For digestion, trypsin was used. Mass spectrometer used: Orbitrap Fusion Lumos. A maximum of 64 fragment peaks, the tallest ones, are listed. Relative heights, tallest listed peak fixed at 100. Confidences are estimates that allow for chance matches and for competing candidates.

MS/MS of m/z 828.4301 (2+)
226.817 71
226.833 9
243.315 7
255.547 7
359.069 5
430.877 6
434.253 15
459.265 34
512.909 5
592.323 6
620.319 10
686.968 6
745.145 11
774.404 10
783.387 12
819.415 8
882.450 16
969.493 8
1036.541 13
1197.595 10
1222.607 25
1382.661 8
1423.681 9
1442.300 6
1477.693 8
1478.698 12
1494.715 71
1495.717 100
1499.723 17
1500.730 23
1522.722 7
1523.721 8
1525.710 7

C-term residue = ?
R (arginine).

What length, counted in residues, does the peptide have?
12 residues.

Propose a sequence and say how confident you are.
[TMTpro]-EGEYVSVEGQVR - high, 99%

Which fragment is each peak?
mz,ion
459.265,y4
1222.607,y11
882.450,b5
434.253,b1
1036.541,y9
783.387,b4
1197.595,b8
774.404,y7
620.319,b3
819.415,p-H2O 2+
969.493,b6
1382.661,b10
592.323,a3

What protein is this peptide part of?
PilZ domain-containing protein (Bd2147, Q6ML71), residues 189 to 200.

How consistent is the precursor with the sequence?
The calculated m/z is 828.4316, so the error is -1.8 ppm.

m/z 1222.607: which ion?
For m/z 1222.607, the assignment is y11: the last 11 residues (GEYVSVEGQVR), charge 1+.